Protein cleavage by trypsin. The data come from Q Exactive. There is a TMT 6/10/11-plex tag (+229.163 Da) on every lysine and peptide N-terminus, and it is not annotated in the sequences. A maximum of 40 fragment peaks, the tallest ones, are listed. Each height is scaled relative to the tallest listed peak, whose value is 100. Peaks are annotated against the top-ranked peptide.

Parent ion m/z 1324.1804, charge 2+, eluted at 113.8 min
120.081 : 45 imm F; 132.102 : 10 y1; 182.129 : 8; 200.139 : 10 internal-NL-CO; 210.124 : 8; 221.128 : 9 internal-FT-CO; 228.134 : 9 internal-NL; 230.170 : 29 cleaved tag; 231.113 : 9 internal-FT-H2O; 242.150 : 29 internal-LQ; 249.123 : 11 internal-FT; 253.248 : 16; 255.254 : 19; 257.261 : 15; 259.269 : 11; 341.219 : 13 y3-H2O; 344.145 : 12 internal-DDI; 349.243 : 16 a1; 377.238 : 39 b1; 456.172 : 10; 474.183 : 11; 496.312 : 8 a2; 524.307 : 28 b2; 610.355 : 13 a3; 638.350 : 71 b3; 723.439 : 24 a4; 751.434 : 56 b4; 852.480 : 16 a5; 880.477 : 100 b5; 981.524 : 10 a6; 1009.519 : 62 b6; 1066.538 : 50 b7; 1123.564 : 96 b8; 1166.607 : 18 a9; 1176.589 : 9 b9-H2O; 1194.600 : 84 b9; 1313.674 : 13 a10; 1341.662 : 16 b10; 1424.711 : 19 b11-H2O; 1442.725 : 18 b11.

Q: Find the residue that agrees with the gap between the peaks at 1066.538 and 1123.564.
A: Observed difference: 57.026. Matching residue: glycine (G). Residue mass: 57.021.

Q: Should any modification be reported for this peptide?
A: No, none to report.

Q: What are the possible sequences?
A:
#1 FFNLEEGGAFTFSGVDDILQVL | 0.99

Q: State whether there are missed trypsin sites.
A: Zero missed sites.

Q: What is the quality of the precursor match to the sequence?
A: theoretical_mz=1324.1783; error=+1.6 ppm.

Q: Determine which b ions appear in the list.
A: b1, b2, b3, b4, b5, b6, b7, b8, b9, b10 and b11.

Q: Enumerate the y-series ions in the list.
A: y1.